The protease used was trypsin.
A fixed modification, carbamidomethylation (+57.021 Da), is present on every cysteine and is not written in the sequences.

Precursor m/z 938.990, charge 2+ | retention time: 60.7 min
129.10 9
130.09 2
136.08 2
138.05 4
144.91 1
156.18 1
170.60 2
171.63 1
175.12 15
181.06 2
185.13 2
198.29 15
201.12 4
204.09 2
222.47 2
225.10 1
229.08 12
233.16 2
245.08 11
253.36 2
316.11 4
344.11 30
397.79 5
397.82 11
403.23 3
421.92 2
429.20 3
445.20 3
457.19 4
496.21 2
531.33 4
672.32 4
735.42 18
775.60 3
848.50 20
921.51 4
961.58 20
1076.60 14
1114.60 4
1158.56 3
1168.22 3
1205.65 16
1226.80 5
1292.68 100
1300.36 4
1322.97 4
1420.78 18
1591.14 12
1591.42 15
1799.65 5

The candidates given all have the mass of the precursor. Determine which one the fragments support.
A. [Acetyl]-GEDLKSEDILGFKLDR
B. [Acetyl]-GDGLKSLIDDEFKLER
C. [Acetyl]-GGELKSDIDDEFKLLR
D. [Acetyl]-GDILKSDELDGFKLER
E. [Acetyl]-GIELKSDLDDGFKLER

It's A: [Acetyl]-GEDLKSEDILGFKLDR. Number of matched b and y ions: 14 for A, 1 for B, 1 for C, 1 for D and 1 for E.

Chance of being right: 99%
Fragment assignments:
- 175.12: y1
- 229.08: b2
- 245.08: int ED
- 316.11: a3
- 344.11: b3
- 403.23: y3
- 429.20: a4
- 457.19: b4
- 531.33: y4
- 672.32: b6
- 735.42: y6
- 848.50: y7
- 961.58: y8
- 1076.60: y9
- 1205.65: y10
- 1292.68: y11
- 1420.78: y12